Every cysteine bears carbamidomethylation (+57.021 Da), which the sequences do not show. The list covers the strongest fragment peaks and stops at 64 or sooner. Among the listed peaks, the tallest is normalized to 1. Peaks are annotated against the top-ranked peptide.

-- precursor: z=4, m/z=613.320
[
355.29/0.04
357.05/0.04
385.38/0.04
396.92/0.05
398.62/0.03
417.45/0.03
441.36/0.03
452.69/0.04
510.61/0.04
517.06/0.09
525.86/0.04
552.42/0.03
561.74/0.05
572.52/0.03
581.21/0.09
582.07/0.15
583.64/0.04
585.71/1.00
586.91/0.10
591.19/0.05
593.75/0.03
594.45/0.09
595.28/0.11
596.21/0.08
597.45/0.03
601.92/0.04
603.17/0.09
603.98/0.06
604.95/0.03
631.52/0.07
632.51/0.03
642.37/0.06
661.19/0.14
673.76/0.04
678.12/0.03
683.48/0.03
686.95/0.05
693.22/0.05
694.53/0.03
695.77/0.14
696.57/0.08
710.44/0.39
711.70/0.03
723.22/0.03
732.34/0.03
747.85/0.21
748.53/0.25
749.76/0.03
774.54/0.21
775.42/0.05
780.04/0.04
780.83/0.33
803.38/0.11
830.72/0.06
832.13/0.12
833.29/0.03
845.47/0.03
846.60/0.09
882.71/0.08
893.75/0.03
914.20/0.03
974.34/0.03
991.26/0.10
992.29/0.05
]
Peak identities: none made
Leading candidate: none found

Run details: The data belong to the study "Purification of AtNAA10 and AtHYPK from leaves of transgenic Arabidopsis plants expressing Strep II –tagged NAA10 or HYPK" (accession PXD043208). Material from Arabidopsis thaliana was analysed. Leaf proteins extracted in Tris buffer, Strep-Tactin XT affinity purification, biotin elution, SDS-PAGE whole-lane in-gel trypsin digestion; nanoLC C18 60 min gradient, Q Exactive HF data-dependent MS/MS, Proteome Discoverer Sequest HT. Enzyme: trypsin. Fragmentation by CID; spectra measured on Q Exactive HF. Expect fragment mass errors of up to 0.5 m/z.